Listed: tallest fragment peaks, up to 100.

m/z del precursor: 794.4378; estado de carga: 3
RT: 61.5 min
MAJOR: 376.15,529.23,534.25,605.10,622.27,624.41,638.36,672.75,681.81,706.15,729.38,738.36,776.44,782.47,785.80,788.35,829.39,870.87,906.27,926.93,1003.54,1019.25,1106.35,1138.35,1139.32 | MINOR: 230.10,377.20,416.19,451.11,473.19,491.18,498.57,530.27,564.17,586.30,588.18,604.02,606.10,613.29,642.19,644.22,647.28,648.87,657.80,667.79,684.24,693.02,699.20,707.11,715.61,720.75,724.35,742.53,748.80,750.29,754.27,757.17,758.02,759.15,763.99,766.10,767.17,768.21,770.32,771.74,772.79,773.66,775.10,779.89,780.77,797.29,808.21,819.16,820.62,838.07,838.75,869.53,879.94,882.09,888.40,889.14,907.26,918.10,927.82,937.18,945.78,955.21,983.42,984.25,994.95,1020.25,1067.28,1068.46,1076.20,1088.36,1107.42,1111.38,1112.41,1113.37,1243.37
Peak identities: 729.38 b11-H2O++, 788.35 p-H2O+++, 681.81 b10++, 738.36 b11++, 638.36 b9++, 906.27 y6, 1003.54 b16++, 376.15 y1, 1106.35 y8, 829.39 b13-H2O++, 672.75 b10-H2O++, 1138.35 b8, 622.27 y9++, 706.15 y4, 534.25 b7++, 1019.25 y7, 605.10 y3, 529.23 b2, 926.93 y15++, 1139.32 b8 iso1, 785.80 b12-H2O++, 879.94 b14-H2O++, 945.78 b15++, 907.26 y6 iso1, 838.07 b13++, 491.18 y2, 613.29 y9-H2O++, 754.27 b4, 1243.37 y9, 1107.42 y8 iso1, 1067.28 b7, 657.80 y10++, 1020.25 y7 iso1, 377.20 y1 iso1, 983.42 y16++, 707.11 y4 iso1, 606.10 y3 iso1, 1068.46 b7 iso1, 530.27 b2 iso1, 750.29 y12++
Ranked matches: {"[TMT6plex]-WLPQQNAAHSLLSTNDK[TMT6plex]": "99%"}
Modifications: a TMT 6/10/11-plex tag on the N-terminus and a TMT 6/10/11-plex tag on K17; Theoretical neutral mass: 2380.2905 Da; Mass error: +0.5 ppm; Intensity explained: 71%; Bond coverage: 13 of 16; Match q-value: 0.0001

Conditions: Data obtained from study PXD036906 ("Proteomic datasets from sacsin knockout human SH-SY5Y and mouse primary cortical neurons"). Species: Mus musculus. The digesting enzyme was trypsin. The peptide ions were fragmented by CID. MS2 resolution: low (0.5 m/z tolerance).